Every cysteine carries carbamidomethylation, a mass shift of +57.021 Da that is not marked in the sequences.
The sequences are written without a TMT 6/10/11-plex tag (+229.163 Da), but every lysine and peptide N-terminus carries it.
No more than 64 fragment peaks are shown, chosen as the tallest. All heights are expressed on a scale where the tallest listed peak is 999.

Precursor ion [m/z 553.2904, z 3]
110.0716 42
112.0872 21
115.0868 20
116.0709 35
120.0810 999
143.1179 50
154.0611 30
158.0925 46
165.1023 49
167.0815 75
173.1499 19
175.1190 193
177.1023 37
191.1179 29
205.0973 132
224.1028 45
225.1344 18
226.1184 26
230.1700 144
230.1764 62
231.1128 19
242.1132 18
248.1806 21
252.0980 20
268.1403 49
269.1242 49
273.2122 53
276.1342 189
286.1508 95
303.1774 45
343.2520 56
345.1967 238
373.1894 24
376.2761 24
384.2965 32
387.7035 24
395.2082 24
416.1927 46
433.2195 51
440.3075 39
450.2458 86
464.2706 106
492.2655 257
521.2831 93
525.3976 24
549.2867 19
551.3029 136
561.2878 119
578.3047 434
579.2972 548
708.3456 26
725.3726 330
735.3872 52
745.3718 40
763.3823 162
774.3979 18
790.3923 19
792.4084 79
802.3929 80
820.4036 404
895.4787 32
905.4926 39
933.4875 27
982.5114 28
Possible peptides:
1) DFSPSGIFGAFQR (confident, 99%)
Modified residues: only the fixed ones
Calculated mass: 1656.8463 Da
Error: +1.9 ppm
Matched intensity: 84%
Cleavages seen: 12 of 12
Source protein: ATP synthase F(0) complex subunit f, mitochondrial (ATP5MF, P56134)
Position in protein: 34-46
Taxon: Homo sapiens
Precursor neutral mass: 1656.849 Da
Order not shown by the fragments: none
Labelled peaks: 112.0872 -> imm(R-NH3), 120.0810 -> imm(F), 158.0925 -> y1-NH3, 175.1190 -> y1, 177.1023 -> int FG-CO, 205.0973 -> int FG, 224.1028 -> int PSG-H2O, 230.1700 -> whole tag, 242.1132 -> int PSG, 276.1342 -> int FQ, 286.1508 -> y2-NH3, 303.1774 -> y2, 345.1967 -> b1, 433.2195 -> y3-NH3, 450.2458 -> y3, 464.2706 -> a2, 492.2655 -> b2, 521.2831 -> y4, 551.3029 -> a3, 561.2878 -> b3-H2O, 578.3047 -> y5, 579.2972 -> b3, 708.3456 -> y6-NH3, 725.3726 -> y6, 735.3872 -> a5, 745.3718 -> b5-H2O, 763.3823 -> b5, 792.4084 -> a6, 802.3929 -> b6-H2O, 820.4036 -> b6, 895.4787 -> y8, 905.4926 -> a7, 933.4875 -> b7, 982.5114 -> y9

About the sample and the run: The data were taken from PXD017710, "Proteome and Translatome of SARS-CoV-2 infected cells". Derived from Homo sapiens. The proteins had been digested by trypsin. Acquisition details: instrument Q Exactive HF, fragmentation HCD.